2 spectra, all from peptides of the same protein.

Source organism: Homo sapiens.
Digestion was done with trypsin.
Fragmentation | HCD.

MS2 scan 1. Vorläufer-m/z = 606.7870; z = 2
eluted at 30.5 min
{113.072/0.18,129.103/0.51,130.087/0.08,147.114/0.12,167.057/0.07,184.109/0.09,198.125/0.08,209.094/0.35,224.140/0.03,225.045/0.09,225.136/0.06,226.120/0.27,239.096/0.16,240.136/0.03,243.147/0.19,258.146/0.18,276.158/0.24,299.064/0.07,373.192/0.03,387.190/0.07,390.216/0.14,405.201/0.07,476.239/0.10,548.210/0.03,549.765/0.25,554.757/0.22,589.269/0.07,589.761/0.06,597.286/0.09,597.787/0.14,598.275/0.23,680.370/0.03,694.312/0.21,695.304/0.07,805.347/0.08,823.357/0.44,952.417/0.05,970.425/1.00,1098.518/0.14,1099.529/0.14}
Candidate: [Carbamyl]-AKFESMAEEK
Est. probability: 99%
Fragment annotation: [(970.425, "y8"), (129.103, "y1-H2O"), (823.357, "y7"), (226.120, "b2-NH3"), (549.765, "y9^2"), (276.158, "y2"), (598.275, "prec-NH3^2"), (694.312, "y6"), (243.147, "b2"), (258.146, "y2-H2O"), (1099.529, "y9 isotope"), (390.216, "b3"), (1098.518, "y9"), (147.114, "y1"), (476.239, "y4"), (805.347, "y7-H2O"), (130.087, "y1-NH3"), (589.269, "b5-NH3"), (405.201, "y3"), (387.190, "y3-H2O"), (225.136, "b2-H2O"), (952.417, "y8-H2O"), (373.192, "b3-NH3")]

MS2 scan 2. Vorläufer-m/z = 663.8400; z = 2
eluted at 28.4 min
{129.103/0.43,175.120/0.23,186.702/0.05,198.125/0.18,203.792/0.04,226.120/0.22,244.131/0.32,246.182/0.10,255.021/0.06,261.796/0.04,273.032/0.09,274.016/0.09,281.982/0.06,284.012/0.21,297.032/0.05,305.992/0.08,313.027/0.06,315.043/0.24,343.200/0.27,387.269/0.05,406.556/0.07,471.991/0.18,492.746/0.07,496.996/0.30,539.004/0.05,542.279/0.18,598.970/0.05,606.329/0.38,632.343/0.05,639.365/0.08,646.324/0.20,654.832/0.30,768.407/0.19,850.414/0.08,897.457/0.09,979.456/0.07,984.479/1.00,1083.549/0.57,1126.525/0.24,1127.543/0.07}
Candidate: N[Deamidated]KVSEEHDVLR
Est. probability: 99%
Fragment annotation: [(984.479, "y8"), (1083.549, "y9"), (606.329, "y10^2"), (244.131, "b2"), (654.832, "prec-H2O^2"), (343.200, "b3"), (175.120, "y1"), (226.120, "b2-H2O"), (768.407, "y6"), (542.279, "y9^2"), (897.457, "y7"), (639.365, "y5"), (492.746, "y8^2"), (387.269, "y3")]

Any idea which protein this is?
Hematopoietic lineage cell-specific protein (HCLS1, P14317).

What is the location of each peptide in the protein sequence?
NKVSEEHDVLR (59-69), AKFESMAEEK (240-249).

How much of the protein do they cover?
Residue count: 21 covered of 486 total (4%).